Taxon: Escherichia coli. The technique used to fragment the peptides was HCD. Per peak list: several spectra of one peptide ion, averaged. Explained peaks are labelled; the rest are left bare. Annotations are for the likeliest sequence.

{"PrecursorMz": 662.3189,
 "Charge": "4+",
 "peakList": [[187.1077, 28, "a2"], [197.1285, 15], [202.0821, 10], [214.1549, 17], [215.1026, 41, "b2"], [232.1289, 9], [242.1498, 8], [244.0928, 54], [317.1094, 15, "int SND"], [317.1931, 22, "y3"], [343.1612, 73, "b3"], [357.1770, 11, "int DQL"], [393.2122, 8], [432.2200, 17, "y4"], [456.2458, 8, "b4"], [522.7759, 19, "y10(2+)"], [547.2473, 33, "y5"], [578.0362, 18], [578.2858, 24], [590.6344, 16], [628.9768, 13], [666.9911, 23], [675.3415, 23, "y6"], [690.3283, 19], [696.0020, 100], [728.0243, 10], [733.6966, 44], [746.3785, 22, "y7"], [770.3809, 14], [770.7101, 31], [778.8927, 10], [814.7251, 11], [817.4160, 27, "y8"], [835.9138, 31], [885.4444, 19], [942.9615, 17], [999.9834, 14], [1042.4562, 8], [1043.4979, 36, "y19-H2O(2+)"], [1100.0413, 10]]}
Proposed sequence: VDQLSNDVNAM[Carbamidomethyl]RSDVQAAKDDAAR
Confidence: 65%
Close rivals: VDQLSND[Carbamidomethyl]VNAMRSDVQAAKDDAAR (prob. 15%); VDQLSNDVNAMRSD[Carbamidomethyl]VQAAKDDAAR (prob. 10%)
Localization is not certain.
Protein match: Major outer membrane lipoprotein Lpp (lpp, P69776)